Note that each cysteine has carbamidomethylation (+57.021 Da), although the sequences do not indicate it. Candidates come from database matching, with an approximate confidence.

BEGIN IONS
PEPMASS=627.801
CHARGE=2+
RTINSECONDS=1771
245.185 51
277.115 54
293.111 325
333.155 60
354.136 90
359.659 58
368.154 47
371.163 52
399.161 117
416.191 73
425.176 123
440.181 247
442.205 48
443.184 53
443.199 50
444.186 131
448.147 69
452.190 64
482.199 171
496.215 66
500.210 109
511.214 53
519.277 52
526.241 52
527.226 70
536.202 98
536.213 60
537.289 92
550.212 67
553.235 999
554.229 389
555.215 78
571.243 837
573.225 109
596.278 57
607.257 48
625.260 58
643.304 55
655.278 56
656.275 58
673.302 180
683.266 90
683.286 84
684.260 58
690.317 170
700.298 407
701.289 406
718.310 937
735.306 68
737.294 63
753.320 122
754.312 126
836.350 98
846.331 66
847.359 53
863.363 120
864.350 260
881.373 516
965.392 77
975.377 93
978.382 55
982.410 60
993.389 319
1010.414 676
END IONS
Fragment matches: y2 +IL = 245.185 | y4 +YE = 537.289 | b4 = 500.210 | b5 +A = 571.243 | b6 +F = 718.310 | b7 +Y = 881.373 | b8 +E = 1010.414 | y4-H2O = 519.277 | b3-H2O = 368.154 | b4-H2O = 482.199 | b5-H2O = 553.235 | b6-H2O = 700.298 | b6-NH3 = 701.289 | b7-H2O = 863.363 | b7-NH3 = 864.350 | b8-NH3 = 993.389 | a6 = 690.317 | int. YE = 293.111 | int. NAF = 333.155 | int. QQN = 371.163 | int. FYE = 440.181 | int. NAFY = 496.215 | int. AFYE = 511.214
Call: EQQNAFYEIL, probability 0.99
Modifications: none
Elemental formula: C57H83N13O19
Theoretical neutral mass: 1253.5928 Da
Share of listed intensity explained: 67%
Backbone bonds with an ion: 5 of 9
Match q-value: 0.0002
Source protein: Immunoglobulin G-binding protein A (spa, P38507)
Neutral mass: 1253.587 Da
Peptide ends: one end was not made by the enzyme
Residues the ladder does not order: E1-N4

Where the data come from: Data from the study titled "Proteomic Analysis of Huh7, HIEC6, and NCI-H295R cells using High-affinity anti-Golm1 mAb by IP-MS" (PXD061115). The sample analysed here came from Homo sapiens. Conditions of this sample: strain: NCI-H295R; treatment: control IgG pull-down; extract: immunoprecipitation. The digest was prepared with trypsin. The experiment used Bruker Daltonics timsTOF series as its mass spectrometer.